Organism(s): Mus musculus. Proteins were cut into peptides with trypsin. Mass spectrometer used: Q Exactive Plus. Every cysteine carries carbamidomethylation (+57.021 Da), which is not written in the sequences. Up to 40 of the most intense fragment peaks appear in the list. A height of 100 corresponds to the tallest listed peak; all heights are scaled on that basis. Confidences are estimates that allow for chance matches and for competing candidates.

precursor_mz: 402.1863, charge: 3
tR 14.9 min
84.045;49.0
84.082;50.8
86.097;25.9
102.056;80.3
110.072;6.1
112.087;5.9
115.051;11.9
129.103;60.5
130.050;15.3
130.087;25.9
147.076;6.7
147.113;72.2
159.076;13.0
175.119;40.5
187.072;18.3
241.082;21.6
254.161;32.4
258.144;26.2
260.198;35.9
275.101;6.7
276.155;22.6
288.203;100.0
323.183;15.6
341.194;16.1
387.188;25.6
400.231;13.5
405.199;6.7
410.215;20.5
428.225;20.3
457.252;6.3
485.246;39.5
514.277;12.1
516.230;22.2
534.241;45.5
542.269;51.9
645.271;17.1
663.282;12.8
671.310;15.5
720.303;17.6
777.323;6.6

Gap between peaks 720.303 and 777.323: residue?
For a gap of 57.020, the match is glycine (G), with residue mass 57.021.

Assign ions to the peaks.
147.113 [y1 +K] | 276.155 [y2 +E] | 405.199 [y3 +E] | 534.241 [y4 +E] | 663.282 [y5 +E] | 720.303 [y6 +G] | 777.323 [y7 +G] | 254.161 [b2 +RP] | 341.194 [b3 +S] | 428.225 [b4 +S] | 485.246 [b5 +G] | 542.269 [b6 +G] | 671.310 [b7 +E] | 129.103 [y1-18] | 130.087 [y1-17] | 258.144 [y2-18] | 387.188 [y3-18] | 516.230 [y4-18] | 645.271 [y5-18] | 323.183 [b3-18] | 410.215 [b4-18] | 400.231 [a4] | 457.252 [a5] | 514.277 [a6] | 115.051 [internal GG] | 159.076 [internal GE-28] | 187.072 [internal GE] | 84.045 [imm. E-18] | 84.082 [imm. K-17] | 102.056 [imm. E] | 112.087 [imm. R-17]

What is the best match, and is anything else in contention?
RPSSGGEEEEK
Conf.: almost certain, 99%

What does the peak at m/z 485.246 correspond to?
The peak at m/z 485.246 comes from b5, that is, the first 5 residues (RPSSG), charge 1+.

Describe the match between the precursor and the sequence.
Taking 402.1862 as the calculated m/z, the error equals +0.3 ppm.

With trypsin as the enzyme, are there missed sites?
No missed cleavages.